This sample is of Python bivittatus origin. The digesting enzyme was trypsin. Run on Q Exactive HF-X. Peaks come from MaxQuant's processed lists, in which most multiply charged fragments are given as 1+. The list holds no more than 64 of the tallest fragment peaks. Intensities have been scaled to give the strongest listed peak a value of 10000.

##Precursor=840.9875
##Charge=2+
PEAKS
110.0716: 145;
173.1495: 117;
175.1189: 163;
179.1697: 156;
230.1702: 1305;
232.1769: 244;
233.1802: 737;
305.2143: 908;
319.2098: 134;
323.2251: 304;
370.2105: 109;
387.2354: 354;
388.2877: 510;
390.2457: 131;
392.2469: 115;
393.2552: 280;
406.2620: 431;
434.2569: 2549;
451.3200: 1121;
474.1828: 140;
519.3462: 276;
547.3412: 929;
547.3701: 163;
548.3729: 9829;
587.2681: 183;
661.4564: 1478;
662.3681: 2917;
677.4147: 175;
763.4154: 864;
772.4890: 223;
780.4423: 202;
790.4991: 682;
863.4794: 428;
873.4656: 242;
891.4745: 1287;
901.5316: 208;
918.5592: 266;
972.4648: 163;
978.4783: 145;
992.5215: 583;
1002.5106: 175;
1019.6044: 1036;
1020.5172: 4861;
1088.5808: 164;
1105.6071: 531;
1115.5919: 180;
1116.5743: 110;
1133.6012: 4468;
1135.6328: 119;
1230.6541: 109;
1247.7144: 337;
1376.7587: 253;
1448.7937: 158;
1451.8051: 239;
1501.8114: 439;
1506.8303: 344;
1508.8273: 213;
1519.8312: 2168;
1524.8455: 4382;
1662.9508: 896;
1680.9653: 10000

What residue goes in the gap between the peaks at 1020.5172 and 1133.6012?
Gap of 113.0840 observed, consistent with residue mass 113.0841 for leucine or isoleucine (L/I).

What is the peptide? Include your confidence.
1. [+304.2071]-EIDTQELPK[+304.2071] 99%

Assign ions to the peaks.
* 305.21 = intact tag
* 406.26 = a1
* 434.26 = b1
* 451.32 = y1
* 474.18 = int DTQE
* 519.35 = a2
* 547.34 = b2
* 548.37 = y2
* 661.46 = y3
* 662.37 = b3
* 763.42 = b4
* 772.49 = y4-H2O
* 790.50 = y4
* 863.48 = a5
* 873.47 = b5-H2O
* 891.47 = b5
* 901.53 = y5-NH3
* 918.56 = y5
* 992.52 = a6
* 1002.51 = b6-H2O
* 1019.60 = y6
* 1020.52 = b6
* 1105.61 = a7
* 1115.59 = b7-H2O
* 1116.57 = b7-NH3
* 1133.60 = b7
* 1230.65 = b8
* 1247.71 = y8
* 1680.97 = prec